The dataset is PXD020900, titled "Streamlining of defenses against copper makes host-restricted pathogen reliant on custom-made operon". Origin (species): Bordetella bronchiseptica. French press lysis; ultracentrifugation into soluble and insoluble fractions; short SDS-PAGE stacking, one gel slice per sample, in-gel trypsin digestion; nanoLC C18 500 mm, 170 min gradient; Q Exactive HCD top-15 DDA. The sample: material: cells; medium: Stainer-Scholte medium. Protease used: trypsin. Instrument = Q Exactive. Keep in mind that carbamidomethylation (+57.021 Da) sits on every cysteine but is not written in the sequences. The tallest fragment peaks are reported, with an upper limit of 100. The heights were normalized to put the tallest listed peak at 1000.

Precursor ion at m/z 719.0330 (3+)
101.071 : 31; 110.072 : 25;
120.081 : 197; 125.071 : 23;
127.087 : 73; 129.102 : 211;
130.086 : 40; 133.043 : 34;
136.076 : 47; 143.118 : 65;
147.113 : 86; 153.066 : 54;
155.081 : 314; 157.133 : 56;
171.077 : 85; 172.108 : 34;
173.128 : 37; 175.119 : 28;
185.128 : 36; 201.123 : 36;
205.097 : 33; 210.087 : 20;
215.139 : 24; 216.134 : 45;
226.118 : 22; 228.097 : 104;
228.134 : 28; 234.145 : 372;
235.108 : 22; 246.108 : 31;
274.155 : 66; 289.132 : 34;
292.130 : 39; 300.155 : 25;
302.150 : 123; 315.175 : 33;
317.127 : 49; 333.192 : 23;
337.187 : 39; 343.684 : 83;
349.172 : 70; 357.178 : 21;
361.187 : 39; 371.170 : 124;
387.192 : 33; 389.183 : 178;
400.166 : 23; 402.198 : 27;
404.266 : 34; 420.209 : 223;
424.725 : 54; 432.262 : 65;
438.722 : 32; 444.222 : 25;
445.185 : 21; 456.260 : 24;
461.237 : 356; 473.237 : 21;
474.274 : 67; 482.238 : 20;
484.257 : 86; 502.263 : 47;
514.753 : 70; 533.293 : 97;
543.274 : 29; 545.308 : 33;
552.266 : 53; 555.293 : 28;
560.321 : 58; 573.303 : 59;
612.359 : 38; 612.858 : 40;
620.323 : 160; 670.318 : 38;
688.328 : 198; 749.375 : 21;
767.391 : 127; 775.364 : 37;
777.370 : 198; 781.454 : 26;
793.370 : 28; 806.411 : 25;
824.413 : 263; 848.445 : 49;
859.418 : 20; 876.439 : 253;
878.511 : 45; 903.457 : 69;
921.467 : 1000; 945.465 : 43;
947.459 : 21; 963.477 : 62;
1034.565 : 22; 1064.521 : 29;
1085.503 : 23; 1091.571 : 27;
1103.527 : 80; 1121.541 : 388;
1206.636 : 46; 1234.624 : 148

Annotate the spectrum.
ion	m/z
y9	921.47
b11	1121.54
y2	234.15
y9(2+)	461.24
internal PG	155.08
y8	824.41
b8	876.44
y4	420.21
y1-H2O	129.10
b7	777.37
Imm-F	120.08
internal PGFS	389.18
y6	620.32
b12	1234.62
y7	767.39
y6-NH3(2+)	302.15
internal STG-H2O	228.10
y5	533.29
y1	147.11
b11-H2O	1103.53
internal PG-CO	127.09
y3	349.17
y9-H2O	903.46
b4	432.26
b9	963.48
internal PGFSIA	573.30
b5	560.32
internal IA-CO	157.13
b11-H2O(2+)	552.27
internal CGV	317.13
a8	848.45
internal PGFSI	502.26
a12	1206.64
y2-H2O	216.13
b9-H2O	945.47
y1-NH3	130.09
internal GFS	292.13
internal SI-CO	173.13
internal SI	201.12
internal IA	185.13
Imm-C(cam)	133.04
a4	404.27
internal GF	205.10
b8(2+)	438.72
Imm-Q	101.07
internal STG	246.11
b10	1064.52
internal VQ	228.13
y4-H2O	402.20
y11	1091.57
y8-H2O	806.41
internal IAD	300.16
b3	333.19
internal FS	235.11
b9-H2O(2+)	473.24
internal VQCG	445.19
y7-H2O	749.38
b9(2+)	482.24
b8-NH3	859.42

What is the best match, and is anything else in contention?
KGFVQCGVSTGIPGFSIADSK
Reliability: 99%

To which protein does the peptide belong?
General L-amino acid-binding periplasmic protein AapJ (aapJ_2, A0ABR4RI95), residues 32 to 52.

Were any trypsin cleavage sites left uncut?
Missed sites: 1, after K1.

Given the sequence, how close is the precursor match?
The m/z should be 719.0333 in theory, so the error is -0.4 ppm.